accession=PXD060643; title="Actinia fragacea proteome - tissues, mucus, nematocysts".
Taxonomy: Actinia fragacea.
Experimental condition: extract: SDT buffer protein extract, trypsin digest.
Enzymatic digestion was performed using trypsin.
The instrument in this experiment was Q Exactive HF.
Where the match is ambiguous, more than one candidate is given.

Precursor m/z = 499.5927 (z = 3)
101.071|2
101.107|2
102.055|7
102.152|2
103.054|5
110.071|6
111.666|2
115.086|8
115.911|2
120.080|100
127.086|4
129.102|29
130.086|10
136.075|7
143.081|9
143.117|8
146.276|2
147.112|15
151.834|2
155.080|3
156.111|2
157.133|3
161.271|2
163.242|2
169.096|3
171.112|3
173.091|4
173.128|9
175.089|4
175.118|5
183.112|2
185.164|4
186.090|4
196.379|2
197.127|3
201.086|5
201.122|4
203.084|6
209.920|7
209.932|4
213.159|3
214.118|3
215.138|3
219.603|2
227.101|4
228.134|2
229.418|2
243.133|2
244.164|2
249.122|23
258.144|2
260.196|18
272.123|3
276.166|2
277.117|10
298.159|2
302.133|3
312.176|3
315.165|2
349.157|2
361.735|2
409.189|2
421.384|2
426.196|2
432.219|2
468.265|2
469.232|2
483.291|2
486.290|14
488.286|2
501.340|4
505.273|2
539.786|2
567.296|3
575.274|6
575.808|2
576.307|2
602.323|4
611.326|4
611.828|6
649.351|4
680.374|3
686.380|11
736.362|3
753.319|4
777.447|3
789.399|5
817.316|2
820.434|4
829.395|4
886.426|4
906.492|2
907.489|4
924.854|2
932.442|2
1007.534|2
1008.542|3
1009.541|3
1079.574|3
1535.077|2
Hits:
1. FEAAATEKYPELK (prob. 99%)
Modifications: none; Cleavages seen: 9 of 12; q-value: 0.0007; Neutral mass: 1495.756 Da; Order not fixed by the main ion series: F1-E2, P10-E11
Annotation: 147.112: y1, 260.196: y2, 486.290: y4, 649.351: y5, 777.447: y6, 906.492: y7, 1007.534: y8, 539.786: y9^2, 277.117: b2, 129.102: y1-18, 130.086: y1-17, 249.122: a2, 214.118: internal AAA, 272.123: internal EAA, 302.133: internal ATE, 315.165: internal AAAT, 101.107: imm K, 102.055: imm E, 120.080: imm F, 136.075: imm Y, 1008.542: y8 isotope, 1009.541: y8 2nd isotope